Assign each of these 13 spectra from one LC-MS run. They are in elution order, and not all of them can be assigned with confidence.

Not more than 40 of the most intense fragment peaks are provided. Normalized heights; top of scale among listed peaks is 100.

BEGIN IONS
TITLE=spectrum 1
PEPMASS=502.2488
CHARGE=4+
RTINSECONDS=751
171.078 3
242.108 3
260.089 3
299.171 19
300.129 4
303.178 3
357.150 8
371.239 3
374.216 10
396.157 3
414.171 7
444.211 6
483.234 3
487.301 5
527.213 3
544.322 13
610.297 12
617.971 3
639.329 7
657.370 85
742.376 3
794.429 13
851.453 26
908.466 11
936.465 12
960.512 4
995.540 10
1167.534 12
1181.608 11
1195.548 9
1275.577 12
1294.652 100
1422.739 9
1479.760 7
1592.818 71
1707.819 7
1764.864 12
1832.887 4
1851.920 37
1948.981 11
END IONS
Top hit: no confident match

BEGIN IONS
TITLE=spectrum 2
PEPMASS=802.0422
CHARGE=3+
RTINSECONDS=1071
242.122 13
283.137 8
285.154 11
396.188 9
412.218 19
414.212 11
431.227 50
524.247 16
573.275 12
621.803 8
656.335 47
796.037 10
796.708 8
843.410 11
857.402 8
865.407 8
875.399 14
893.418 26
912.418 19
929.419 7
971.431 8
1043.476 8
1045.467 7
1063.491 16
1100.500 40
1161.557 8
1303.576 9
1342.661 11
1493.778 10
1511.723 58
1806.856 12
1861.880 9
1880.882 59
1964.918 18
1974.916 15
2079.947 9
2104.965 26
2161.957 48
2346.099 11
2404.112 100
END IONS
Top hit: GPSGPQGPSGAP(ox)GP(ox)KGNSGEPGAP(ox)GNK
Confidence in the match: unlikely
Fragment matches: 396.188 b5, 412.218 int P(ox)GP(ox)K, 431.227 y4, 524.247 b6, 656.335 y7, 796.037 prec-H2O+++, 875.399 b11-H2O, 893.418 b11, 912.418 y20++, 929.419 y10, 1043.476 y11, 1045.467 b13-H2O, 1063.491 b13, 1100.500 y12, 1511.723 y16, 1806.856 y20-NH3, 1880.882 y21, 2404.112 prec

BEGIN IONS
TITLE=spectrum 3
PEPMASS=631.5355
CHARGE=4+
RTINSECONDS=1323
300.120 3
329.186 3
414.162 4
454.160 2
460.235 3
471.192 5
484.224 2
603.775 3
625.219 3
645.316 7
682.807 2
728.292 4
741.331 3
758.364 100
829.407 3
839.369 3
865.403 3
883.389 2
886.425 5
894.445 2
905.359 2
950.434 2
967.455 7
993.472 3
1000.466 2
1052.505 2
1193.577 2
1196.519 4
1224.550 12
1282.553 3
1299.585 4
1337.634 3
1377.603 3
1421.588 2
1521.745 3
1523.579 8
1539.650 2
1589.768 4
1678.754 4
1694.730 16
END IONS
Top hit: GDTGPAGPKGEP(ox)GSP(ox)GENGAP(ox)GQMGPR
Confidence in the match: possible
Fragment matches: 300.120 int GEP(ox), 414.162 int P(ox)GEN, 460.235 y4, 484.224 b11++, 603.775 b14-H2O++, 645.316 y6, 741.331 y7-NH3, 758.364 y7, 829.407 y8, 883.389 b20++, 886.425 y9, 950.434 b11-NH3, 967.455 b11, 1000.466 y10, 1224.550 b14, 1282.553 y13-NH3, 1299.585 y13, 1377.603 b16-NH3, 1539.650 y16-NH3, 1694.730 b19

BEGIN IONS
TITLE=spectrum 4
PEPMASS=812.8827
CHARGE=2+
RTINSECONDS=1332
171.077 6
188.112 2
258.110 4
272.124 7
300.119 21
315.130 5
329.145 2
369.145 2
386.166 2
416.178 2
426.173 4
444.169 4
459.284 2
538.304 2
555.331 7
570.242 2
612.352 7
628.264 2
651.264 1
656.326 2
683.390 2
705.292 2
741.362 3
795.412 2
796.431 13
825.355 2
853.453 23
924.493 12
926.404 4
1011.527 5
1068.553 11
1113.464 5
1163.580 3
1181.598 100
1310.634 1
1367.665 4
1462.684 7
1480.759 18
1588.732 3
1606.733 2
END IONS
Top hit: GSP(ox)GEP(ox)GSAGP(ox)AGPP(ox)GLR
Confidence in the match: likely
Fragment matches: 171.077 int P(ox)G, 258.110 b3, 300.119 int P(ox)GE, 315.130 b4, 329.145 int P(ox)GSA, 386.166 int P(ox)GSAG, 416.178 a5, 444.169 b5, 538.304 y5-NH3, 555.331 y5, 612.352 y6, 683.390 y7, 796.431 y8, 853.453 y9, 924.493 y10, 1011.527 y11, 1068.553 y12, 1163.580 y13-H2O, 1181.598 y13, 1310.634 y14, 1367.665 y15, 1462.684 y16-H2O

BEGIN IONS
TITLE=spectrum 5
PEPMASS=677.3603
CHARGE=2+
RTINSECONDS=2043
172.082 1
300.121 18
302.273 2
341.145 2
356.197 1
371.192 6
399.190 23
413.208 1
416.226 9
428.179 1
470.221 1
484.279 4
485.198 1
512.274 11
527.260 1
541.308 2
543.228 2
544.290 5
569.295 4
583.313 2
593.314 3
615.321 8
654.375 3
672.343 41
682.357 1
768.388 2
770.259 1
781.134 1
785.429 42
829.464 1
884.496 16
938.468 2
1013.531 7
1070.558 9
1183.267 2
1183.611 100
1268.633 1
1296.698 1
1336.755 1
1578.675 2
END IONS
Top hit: GIP(ox)GEVLGAQP(ox)GAR
Confidence in the match: likely
Fragment matches: 300.121 int P(ox)GE, 399.190 int P(ox)GEV, 416.226 y4, 470.221 b5, 512.274 int P(ox)GEVL, 527.260 y5-NH3, 544.290 y5, 569.295 b6, 615.321 y6, 672.343 y7, 785.429 y8, 884.496 y9, 1013.531 y10, 1070.558 y11, 1183.611 y12, 1296.698 y13

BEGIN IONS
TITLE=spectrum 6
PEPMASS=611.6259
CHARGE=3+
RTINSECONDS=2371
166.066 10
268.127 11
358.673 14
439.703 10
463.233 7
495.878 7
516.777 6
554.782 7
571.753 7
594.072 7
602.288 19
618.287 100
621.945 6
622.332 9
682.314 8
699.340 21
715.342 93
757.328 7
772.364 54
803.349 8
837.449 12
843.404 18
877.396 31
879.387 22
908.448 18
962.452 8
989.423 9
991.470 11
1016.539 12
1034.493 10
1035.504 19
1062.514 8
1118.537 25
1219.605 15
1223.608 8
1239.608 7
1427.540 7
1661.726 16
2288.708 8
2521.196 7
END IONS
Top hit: GPP(ox)GPMGPP(ox)GLAGPP(ox)GESGR
Confidence in the match: unlikely
Fragment matches: 268.127 b3, 554.782 y12-H2O++, 618.287 y6, 715.342 y7, 772.364 y8, 843.404 y9, 877.396 b10, 1118.537 b13, 1223.608 y13

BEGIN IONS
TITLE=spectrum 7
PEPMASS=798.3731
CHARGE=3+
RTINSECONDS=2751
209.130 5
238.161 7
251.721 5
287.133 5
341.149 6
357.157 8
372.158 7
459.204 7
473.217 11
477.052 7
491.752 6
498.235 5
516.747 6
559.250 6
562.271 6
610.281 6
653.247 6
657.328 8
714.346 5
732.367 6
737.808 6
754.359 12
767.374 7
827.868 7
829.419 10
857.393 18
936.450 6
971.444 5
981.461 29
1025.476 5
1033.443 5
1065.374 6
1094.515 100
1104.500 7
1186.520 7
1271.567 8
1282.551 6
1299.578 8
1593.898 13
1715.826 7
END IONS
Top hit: GEQGAP(ox)GPSGFQGLP(ox)GPP(ox)GPP(ox)GEGGK
Confidence in the match: unlikely
Fragment matches: 287.133 a3, 372.158 b4, 657.328 y7, 714.346 y8, 981.461 y11, 1094.515 y12, 1186.520 b13, 1282.551 b14-NH3, 1299.578 b14

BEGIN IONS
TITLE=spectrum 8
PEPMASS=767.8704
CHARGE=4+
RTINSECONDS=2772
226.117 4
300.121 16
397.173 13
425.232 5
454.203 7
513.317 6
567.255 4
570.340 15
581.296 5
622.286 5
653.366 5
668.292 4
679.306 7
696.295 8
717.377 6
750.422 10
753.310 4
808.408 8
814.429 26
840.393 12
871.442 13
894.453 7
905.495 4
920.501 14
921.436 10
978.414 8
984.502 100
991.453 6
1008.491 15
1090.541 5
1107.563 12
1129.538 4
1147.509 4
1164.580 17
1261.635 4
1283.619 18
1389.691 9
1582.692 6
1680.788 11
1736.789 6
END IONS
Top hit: GPQGLQGQQGGVGPAGPP(ox)GEP(ox)GEP(ox)GPM(ox)GPIGAR
Confidence in the match: likely
Fragment matches: 300.121 int P(ox)GE, 397.173 int PP(ox)GE, 513.317 y5, 570.340 y6, 717.377 y7, 814.429 y8, 840.393 y17++, 871.442 y9, 894.453 b9, 920.501 y10-CH4SO, 984.502 y10, 991.453 b11-NH3, 1008.491 b11, 1090.541 b12-NH3, 1107.563 b12, 1164.580 b13, 1261.635 b14, 1283.619 y13, 1389.691 b16, 1736.789 y18

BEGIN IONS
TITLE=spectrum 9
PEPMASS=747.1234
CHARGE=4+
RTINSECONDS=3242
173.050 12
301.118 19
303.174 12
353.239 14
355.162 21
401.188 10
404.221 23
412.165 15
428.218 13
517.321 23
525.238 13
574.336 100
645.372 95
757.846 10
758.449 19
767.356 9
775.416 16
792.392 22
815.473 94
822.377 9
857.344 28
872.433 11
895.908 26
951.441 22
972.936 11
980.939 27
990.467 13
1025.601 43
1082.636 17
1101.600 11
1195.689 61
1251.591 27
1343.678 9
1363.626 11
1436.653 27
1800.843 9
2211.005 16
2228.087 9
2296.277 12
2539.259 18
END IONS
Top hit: GDAGQP(ox)GEKGPP(ox)GAQGPP(ox)GSP(ox)GPLGIAGLTGAR
Confidence in the match: unlikely
Runners-up: GDAGQPGEKGP(ox)P(ox)GAQGPP(ox)GSP(ox)GPLGIAGLTGAR (unlikely)
The doubt is over which residue is modified.
Fragment matches (first sequence): 301.118 b4, 303.174 y3, 355.162 int PP(ox)GS, 404.221 y4, 428.218 int P(ox)GEK, 574.336 y6, 645.372 y7, 758.449 y8, 767.356 b17++, 775.416 y17++, 815.473 y9, 895.908 b20++, 980.939 b22++, 1025.601 y11, 1082.636 y12, 1195.689 y13, 1436.653 b16, 2211.005 b25-NH3, 2539.259 y28-H2O

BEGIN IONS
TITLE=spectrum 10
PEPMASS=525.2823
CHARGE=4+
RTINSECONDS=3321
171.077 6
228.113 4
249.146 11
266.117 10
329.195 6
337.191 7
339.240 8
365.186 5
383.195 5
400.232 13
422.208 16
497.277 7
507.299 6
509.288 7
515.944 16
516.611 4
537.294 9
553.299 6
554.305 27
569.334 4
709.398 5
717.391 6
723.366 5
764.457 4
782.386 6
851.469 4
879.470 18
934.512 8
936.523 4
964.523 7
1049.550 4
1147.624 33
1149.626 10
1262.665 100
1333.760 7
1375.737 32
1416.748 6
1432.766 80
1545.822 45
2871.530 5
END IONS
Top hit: EGPVGLP(ox)GIDGRP(ox)GPIGPAGPR
Confidence in the match: likely
Runners-up: EGPVGLP(ox)GIDGRPGP(ox)IGPAGPR (unlikely)
The doubt is over which residue is modified.
Fragment matches (first sequence): 171.077 int P(ox)G, 249.146 y5++, 266.117 b3-H2O, 329.195 y3, 365.186 b4-H2O, 383.195 b4, 400.232 y4, 422.208 b5-H2O, 497.277 y5, 515.944 y16+++, 537.294 y11-NH3++, 553.299 b6, 554.305 y6, 723.366 b8, 934.512 y10, 1147.624 y12, 1262.665 y13, 1375.737 y14, 1432.766 y15, 1545.822 y16

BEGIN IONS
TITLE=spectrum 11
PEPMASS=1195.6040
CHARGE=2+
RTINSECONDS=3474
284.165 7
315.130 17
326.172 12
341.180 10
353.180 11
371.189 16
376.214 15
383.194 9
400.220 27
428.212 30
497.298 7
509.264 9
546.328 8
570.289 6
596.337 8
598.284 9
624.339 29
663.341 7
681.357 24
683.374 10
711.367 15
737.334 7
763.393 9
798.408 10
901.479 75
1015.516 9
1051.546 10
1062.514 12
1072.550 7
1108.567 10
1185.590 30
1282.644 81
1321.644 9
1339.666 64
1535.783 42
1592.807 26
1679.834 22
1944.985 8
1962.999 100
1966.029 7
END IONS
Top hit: GEAGLP(ox)GLSGPVGPP(ox)GNP(ox)GANGLTGAK
Confidence in the match: likely
Fragment matches: 315.130 b4, 376.214 y4, 400.220 a5, 428.212 b5, 546.328 y6, 570.289 a7, 598.284 b7, 683.374 a8, 711.367 b8, 798.408 b9, 901.479 y10, 1015.516 y11, 1051.546 b12, 1072.550 y12, 1108.567 b13, 1185.590 y13, 1282.644 y14, 1321.644 y15-H2O, 1339.666 y15, 1535.783 y17, 1592.807 y18, 1679.834 y19, 1944.985 y22-H2O, 1962.999 y22

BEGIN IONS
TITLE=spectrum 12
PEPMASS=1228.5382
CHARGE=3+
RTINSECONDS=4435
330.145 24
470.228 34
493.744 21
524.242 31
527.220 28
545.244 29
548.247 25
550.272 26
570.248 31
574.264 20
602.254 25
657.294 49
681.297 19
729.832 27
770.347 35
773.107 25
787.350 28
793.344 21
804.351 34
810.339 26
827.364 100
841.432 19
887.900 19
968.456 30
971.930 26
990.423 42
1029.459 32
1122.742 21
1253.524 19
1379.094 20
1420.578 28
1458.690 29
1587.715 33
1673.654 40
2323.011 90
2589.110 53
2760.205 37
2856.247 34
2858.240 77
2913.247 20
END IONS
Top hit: none found

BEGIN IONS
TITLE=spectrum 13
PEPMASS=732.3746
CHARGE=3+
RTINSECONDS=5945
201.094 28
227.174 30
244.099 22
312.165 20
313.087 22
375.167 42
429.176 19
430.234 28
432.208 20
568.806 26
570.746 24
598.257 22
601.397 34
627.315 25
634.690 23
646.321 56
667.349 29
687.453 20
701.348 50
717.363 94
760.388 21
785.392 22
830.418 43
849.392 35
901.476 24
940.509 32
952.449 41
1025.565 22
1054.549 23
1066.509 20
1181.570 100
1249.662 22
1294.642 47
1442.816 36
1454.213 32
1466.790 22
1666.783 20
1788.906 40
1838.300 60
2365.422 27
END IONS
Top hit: LAASASAEFFADIALAPMEAAK
Confidence in the match: probable
Chemical formula: C99H155N23O31S
Calculated mass: 2194.0980 Da
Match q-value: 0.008
Source protein: Solute carrier family 25 member 3 (Slc25a3, P16036)
Fragment matches: 646.321 y6, 701.348 b8, 717.363 y7, 830.418 b9-H2O, 901.476 y9, 1066.509 b11, 1181.570 b12, 1294.642 b13

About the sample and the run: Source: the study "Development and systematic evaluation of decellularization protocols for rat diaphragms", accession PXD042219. The analysed material came from Rattus norvegicus. The study compares decellularization protocols for rat diaphragms using 1% or 0.1% sodium dodecyl sulfate or 4% sodium deoxycholate, applied by orbital shaking or retrograde perfusion through the vena cava. Decellularized matrices were assessed by DNA quantification, biomechanics, histology, electron microscopy and proteomics. About 5 mg decellularized diaphragm tissue was homogenized and lyophilized, then digested by filter-aided sample preparation (FASP). Nano-LC (UltiMate 3000) coupled to an ESI-QTOF Impact II mass spectrometer. Digestion enzyme: trypsin. Acquisition instrument: impact II.